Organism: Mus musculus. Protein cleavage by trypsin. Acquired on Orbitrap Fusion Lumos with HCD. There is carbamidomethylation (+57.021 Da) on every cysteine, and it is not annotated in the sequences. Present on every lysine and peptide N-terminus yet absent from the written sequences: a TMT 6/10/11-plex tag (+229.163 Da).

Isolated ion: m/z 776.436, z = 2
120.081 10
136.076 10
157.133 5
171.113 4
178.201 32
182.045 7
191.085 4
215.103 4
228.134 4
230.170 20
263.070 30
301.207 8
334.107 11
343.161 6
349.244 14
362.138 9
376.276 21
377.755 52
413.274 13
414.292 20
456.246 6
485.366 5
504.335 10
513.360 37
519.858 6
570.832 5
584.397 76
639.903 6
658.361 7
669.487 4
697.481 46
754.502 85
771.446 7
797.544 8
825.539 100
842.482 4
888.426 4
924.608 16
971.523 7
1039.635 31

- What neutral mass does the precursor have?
  1550.857 Da, calculated as (m/z − 1.00728) × 2.

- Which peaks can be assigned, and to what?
  136.076: immonium Y, 171.113: int VA, 215.103: int VD, 228.134: int GAV, 230.170: whole tag, 263.070: int DM[+15.9949], 301.207: b1, 334.107: int DM[+15.9949]A, 343.161: int GAVD, 362.138: int VDM[+15.9949], 414.292: b2, 485.366: a3, 513.360: b3, 584.397: b4, 669.487: a5, 697.481: b5, 754.502: b6, 797.544: a7, 825.539: b7, 924.608: b8, 1039.635: b9

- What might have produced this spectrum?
  ALVALGAVDM[+15.9949]ALY
How sure: 0.99

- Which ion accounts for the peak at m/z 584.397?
  At m/z 584.397: b4, corresponding to the first 4 residues (ALVA), charge 1+.